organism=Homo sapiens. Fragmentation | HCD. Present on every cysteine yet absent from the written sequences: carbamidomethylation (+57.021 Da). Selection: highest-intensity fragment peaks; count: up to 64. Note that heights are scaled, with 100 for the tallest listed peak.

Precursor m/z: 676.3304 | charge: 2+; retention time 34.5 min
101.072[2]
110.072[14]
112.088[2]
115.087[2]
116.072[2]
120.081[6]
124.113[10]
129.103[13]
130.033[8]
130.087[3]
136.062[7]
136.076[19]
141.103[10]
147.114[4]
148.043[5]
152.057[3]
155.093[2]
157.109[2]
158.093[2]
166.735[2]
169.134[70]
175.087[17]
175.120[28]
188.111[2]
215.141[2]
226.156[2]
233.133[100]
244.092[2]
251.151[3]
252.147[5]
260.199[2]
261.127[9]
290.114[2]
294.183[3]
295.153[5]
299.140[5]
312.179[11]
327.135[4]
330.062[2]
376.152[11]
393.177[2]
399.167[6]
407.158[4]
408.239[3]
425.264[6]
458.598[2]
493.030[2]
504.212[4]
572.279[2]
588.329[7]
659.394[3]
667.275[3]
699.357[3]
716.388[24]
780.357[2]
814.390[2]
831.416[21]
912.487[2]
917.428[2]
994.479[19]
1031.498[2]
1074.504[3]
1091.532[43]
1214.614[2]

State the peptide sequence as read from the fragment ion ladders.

The precursor m/z of 676.3304 at charge 2+ translates to a neutral mass of 1350.646 Da.

y series from the C-terminal end, starting value H2O + H+ (19.018):
y1 175.120: +156.102 = R
y2 312.179: +137.059 = H
y3 425.264: +113.085 = L/I
y4 588.329: +163.065 = Y
y5 716.388: +128.059 = Q
y6 831.416: +115.028 = D
y7 994.479: +163.063 = Y
y8 1091.532: +97.053 = P
Intact peptide (MH+) less the final y ion: 260.12 = a gap that fits L/I + M(+15.99), or P + Y (order open)

Putting the steps together: [260.12 Da]PYDQYLHR. This is not a full sequence. Leu and Ile weigh the same, so both are written L.

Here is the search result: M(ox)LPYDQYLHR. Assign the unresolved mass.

Gap 260.12 -> M(ox)L (260.119)
Total: 1350.639 Da calculated, 1350.646 Da from the precursor.

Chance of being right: 99%
Labelled peaks: 101.072 [imm. Q]; 110.072 [imm. H]; 112.088 [imm. R-NH3]; 136.076 [imm. Y]; 157.109 [y1-H2O]; 158.093 [y1-NH3]; 175.120 [y1]; 233.133 [a2]; 244.092 [internal-DQ]; 251.151 [internal-LH]; 261.127 [b2]; 294.183 [b3-CH4SO]; 295.153 [y2-NH3]; 312.179 [y2]; 376.152 [internal-PYD]; 407.158 [internal-YDQ]; 408.239 [y3-NH3]; 425.264 [y3]; 504.212 [internal-PYDQ]; 588.329 [y4]; 667.275 [internal-PYDQY]; 699.357 [y5-NH3]; 716.388 [y5]; 780.357 [internal-PYDQYL]; 814.390 [y6-NH3]; 831.416 [y6]; 994.479 [y7]; 1074.504 [y8-NH3]; 1091.532 [y8]